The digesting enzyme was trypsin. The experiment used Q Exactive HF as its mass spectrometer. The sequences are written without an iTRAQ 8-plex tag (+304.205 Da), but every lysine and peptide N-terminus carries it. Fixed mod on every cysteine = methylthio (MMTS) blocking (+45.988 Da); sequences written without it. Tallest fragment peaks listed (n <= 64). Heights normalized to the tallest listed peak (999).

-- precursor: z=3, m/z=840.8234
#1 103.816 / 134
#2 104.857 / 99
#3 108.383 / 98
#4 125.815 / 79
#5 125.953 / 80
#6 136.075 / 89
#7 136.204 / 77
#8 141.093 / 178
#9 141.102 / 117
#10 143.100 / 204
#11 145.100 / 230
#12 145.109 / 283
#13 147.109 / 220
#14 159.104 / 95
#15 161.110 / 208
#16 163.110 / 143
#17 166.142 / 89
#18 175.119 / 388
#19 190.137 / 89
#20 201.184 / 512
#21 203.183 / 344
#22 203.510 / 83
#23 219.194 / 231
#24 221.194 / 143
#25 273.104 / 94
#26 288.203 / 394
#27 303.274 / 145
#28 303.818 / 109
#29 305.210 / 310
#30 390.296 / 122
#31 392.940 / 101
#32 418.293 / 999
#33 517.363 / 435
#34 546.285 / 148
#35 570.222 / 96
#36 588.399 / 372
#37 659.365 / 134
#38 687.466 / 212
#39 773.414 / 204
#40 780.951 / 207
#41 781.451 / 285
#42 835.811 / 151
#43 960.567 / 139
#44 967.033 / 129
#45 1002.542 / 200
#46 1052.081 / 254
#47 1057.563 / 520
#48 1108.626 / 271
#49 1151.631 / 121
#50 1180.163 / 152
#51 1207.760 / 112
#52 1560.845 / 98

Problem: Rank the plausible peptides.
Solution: IVAVGTDAKGNINIEELR (prob. 0.99)

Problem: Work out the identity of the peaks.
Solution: y1 175.119 | y2 288.203 | intact tag 305.210 | a1 390.296 | b1 418.293 | b2 517.363 | y4 546.285 | b3 588.399 | y5 659.365 | b4 687.466 | y6 773.414 | y11(2+) 780.951 | y11(2+) 13C 781.451 | b7 960.567 | y15(2+) 967.033 | y16(2+) 1002.542 | y17(2+) 1052.081 | y9 1057.563 | b16-NH3(2+) 1108.626

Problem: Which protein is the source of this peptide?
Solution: Glycine cleavage system P protein (LOC123070375, A0A9R1JUM5), residues 677 to 694 (not unique: other genes encoding it, 2).